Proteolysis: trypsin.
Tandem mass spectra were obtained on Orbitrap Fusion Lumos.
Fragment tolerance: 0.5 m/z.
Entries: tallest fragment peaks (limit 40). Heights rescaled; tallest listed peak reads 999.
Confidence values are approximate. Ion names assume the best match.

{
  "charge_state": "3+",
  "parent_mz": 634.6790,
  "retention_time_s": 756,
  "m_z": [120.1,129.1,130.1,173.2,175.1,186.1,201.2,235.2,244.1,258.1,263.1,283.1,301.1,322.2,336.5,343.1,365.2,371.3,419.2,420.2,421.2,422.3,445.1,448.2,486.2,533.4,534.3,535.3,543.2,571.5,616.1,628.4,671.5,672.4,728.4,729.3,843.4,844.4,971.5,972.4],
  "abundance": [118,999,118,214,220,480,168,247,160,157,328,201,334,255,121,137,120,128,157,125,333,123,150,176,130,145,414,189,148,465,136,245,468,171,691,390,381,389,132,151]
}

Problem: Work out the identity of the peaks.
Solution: Imm-F 120.1; y1 175.1; b2 186.1; b3-H2O 283.1; b3 301.1; y2 322.2; y5²⁺ 336.5; y11³⁺ 419.2; y3 421.2; y3 13C 422.3; b4 448.2; y8²⁺ 486.2; y4 534.3; y4 13C 535.3; b5-H2O or y9²⁺ 543.2; y10²⁺ 571.5; y12²⁺ 671.5; y6 728.4; y6 13C 729.3; y7 843.4; y8 971.5

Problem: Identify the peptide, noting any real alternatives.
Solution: GKDFISLGLQDGHLVFR
How sure: very high

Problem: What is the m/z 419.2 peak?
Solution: The signal at m/z 419.2 corresponds to y11³⁺, namely the last 11 residues (LGLQDGHLVFR), charge 3+.

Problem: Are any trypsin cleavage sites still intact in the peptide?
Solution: Missed after K2; count 1.

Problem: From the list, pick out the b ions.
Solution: b2, b3 and b4.